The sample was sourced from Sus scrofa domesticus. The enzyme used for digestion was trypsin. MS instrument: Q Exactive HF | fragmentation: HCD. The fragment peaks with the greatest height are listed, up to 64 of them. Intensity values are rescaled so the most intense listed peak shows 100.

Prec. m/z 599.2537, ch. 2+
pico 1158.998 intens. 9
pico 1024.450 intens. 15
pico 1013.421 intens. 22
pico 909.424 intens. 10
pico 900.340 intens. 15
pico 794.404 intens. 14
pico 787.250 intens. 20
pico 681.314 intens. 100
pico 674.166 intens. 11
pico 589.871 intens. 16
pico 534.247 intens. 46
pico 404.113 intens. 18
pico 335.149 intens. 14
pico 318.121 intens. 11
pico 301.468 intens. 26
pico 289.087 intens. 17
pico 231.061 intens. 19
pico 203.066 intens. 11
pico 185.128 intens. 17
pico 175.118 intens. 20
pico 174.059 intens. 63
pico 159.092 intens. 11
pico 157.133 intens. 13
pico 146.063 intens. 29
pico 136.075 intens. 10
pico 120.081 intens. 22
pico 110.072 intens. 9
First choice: (ac)-MDDIFAQC(cam)R
Estimated confidence: 99%
Modifications: acetylation on the N-terminus and carbamidomethylation on C8
Formula: C49H76N14O17S2
Calculated monoisotopic mass: 1196.4954 Da
Mass error: -2.2 ppm
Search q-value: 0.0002
Order not fixed by the main ion series: A6-Q7
Labelled peaks:
pico 1158.998 intens. 9 unassigned
pico 1024.450 intens. 15 y8
pico 1013.421 intens. 22 unassigned
pico 909.424 intens. 10 y7
pico 900.340 intens. 15 unassigned
pico 794.404 intens. 14 y6
pico 787.250 intens. 20 unassigned
pico 681.314 intens. 100 y5
pico 674.166 intens. 11 unassigned
pico 589.871 intens. 16 unassigned
pico 534.247 intens. 46 y4
pico 404.113 intens. 18 b3
pico 335.149 intens. 14 y2
pico 318.121 intens. 11 y2-NH3
pico 301.468 intens. 26 unassigned
pico 289.087 intens. 17 b2
pico 231.061 intens. 19 internal DD
pico 203.066 intens. 11 internal DD-CO
pico 185.128 intens. 17 unassigned
pico 175.118 intens. 20 y1
pico 174.059 intens. 63 b1
pico 159.092 intens. 11 unassigned
pico 157.133 intens. 13 unassigned
pico 146.063 intens. 29 a1
pico 136.075 intens. 10 unassigned
pico 120.081 intens. 22 immonium F
pico 110.072 intens. 9 unassigned